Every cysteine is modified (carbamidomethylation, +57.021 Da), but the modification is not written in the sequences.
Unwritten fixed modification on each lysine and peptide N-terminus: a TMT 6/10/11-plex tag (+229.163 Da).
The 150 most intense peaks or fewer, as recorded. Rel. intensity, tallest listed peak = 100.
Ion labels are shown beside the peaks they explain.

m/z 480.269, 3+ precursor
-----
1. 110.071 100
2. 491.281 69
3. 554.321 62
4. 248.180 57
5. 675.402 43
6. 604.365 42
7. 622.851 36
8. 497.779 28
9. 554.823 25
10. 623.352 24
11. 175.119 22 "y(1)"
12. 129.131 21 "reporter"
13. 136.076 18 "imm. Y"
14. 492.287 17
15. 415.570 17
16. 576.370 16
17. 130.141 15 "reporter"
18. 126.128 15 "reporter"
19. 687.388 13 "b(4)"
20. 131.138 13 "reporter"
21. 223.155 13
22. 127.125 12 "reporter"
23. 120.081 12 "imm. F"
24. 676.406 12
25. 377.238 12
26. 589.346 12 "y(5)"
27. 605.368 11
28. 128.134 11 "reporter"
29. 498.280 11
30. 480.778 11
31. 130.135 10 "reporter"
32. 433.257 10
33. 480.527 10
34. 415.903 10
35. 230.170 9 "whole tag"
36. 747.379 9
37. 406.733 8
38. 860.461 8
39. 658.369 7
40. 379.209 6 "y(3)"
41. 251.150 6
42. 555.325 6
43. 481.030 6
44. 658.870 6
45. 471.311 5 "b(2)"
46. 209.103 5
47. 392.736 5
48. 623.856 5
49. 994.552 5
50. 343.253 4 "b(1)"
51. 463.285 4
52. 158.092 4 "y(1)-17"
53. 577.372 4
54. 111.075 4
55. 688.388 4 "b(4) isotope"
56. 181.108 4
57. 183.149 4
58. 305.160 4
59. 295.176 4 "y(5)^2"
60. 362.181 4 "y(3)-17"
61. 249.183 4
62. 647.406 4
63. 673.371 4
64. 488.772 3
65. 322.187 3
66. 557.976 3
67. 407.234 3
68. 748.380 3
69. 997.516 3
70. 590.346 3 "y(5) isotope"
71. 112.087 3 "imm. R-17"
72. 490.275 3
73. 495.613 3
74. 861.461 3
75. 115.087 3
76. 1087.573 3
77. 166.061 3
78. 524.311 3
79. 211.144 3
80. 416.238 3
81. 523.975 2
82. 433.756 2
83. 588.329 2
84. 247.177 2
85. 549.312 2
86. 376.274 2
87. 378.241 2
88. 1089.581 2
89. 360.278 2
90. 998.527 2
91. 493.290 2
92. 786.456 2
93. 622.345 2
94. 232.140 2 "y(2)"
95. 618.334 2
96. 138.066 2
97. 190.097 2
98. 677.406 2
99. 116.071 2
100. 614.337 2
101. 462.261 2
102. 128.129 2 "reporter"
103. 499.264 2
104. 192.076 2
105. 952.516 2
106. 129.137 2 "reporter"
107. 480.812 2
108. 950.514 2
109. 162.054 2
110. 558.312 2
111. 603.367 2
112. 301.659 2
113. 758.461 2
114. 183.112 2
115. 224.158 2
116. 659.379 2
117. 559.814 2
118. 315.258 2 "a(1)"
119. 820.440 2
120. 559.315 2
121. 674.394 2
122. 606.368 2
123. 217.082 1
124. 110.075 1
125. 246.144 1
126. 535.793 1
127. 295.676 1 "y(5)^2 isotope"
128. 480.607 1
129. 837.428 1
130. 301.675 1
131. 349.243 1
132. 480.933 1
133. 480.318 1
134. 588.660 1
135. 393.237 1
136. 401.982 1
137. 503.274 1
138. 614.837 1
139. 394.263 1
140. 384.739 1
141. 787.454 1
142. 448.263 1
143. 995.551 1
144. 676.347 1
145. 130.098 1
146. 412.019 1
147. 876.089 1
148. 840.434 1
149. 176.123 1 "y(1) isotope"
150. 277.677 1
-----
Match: IQTDYPIFGR (prob. 0.90)
Mods: only the fixed ones
Elemental formula: C64[13C]4H104N15[15N]O18
Calculated monoisotopic mass: 1437.7819 Da
Matched intensity: 21%
Cleavages seen: 7 of 9
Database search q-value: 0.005
Protein: OmpA-like domain-containing protein (DQK91_12675, A0A6P1ZG84)
Position in protein: 108-117
Protein's organism: Oceanidesulfovibrio marinus
Observed mass: 1437.785 Da

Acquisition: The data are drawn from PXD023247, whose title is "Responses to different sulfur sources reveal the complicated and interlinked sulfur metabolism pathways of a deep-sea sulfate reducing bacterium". Sample organism: Oceanidesulfovibrio marinus. Sample conditions: run type: fraction series; strain: CS1; material: cells. Protease used: trypsin. Which instrument and fragmentation? Q Exactive Plus and HCD.